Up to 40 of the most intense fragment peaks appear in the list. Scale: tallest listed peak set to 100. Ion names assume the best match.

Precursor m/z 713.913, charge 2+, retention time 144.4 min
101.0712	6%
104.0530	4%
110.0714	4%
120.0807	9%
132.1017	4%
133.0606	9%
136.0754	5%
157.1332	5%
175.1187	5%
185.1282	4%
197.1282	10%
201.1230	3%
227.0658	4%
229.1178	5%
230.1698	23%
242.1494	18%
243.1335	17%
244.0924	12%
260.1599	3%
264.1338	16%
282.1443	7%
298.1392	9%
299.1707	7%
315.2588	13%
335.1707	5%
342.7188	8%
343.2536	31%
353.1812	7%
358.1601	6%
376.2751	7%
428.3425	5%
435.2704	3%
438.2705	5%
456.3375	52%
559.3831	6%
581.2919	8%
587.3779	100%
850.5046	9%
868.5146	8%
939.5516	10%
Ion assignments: {"y1": 132.1017, "y2": 260.1599, "b1": 343.2536, "b2": 456.3375, "b3": 587.3779, "b6": 868.5146, "b7": 939.5516, "y2-H2O": 242.1494, "y2-NH3": 243.1335, "y3-NH3": 358.1601, "b6-H2O": 850.5046, "a1": 315.2588, "a2": 428.3425, "a3": 559.3831, "int. AL-CO": 157.1332, "int. AL": 185.1282, "int. LD-CO": 201.1230, "int. LD": 229.1178, "int. DQ": 244.0924, "int. PPS-H2O": 264.1338, "int. PPS": 282.1443, "int. PPSA": 353.1812, "int. PPSALD": 581.2919, "imm. Q": 101.0712, "imm. M": 104.0530, "whole tag": 230.1698}
Best match: [TMT6plex]-IIMPPSALDQL
ID confidence: near certain
Mods: a TMT 6/10/11-plex tag on the N-terminus
Formula: C62[13C]4H112N13[15N]O18S
Calculated mass: 1425.8104 Da
Matched intensity: 81%
Cleavages seen: 7 of 10
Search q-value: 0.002
Organism: Mus musculus
Precursor neutral mass: 1425.811 Da
Specificity: one end was not made by the enzyme
Residues the ladder does not order: P4-S6, L8-D9

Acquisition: Sample from Mus musculus. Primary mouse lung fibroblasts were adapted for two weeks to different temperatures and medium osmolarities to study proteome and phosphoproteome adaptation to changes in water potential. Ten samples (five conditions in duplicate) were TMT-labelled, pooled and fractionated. Sample details: material: primary lung fibroblasts; tmt channels: control, hypoosmotic, hyperosmotic, low temperature, high temperature (duplicates) mixed in one run. Enzymatic digestion was performed using trypsin. Acquired on Q Exactive with HCD.